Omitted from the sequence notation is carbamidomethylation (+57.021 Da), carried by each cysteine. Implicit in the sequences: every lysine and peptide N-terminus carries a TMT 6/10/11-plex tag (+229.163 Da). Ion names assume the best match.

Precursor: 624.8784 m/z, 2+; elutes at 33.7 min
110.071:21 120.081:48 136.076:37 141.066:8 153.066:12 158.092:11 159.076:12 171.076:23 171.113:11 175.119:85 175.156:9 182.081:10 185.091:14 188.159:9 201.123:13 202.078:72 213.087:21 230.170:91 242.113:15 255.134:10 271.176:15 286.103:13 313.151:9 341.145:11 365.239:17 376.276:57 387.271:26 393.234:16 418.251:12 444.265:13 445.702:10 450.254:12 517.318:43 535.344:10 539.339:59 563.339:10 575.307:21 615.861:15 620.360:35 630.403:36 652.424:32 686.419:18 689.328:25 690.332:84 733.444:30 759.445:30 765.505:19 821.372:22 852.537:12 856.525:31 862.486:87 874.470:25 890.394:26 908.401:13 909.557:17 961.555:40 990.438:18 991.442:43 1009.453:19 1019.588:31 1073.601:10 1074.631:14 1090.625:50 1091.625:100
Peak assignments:
136.076	Imm-Y
158.092	y1-17
175.119	y1
230.170	whole tag
271.176	y2-17
365.239	a1
387.271	y3
393.234	b1
450.254	b2
535.344	a3
563.339	b3
620.360	b4
686.419	y6
733.444	b5
856.525	y8
862.486	b6
961.555	b7
1074.631	b8
Peptide call: YGIGIEVIR
Estimated confidence: 0.99
Close rivals: n/a
Formula: C55[13C]4H98N13[15N]O15; Share of listed intensity explained: 33%; Precursor neutral mass: 1247.742 Da; Residues whose order the peaks leave open: none

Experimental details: The sample analysed here came from Chryseobacterium sp. P567. Sample conditions: strain: WX1; material: cells; time: 24 h; medium: doxycycline degradation medium. Digested with trypsin. For these measurements the instrument was Orbitrap Exploris 480 and fragmentation was done by HCD.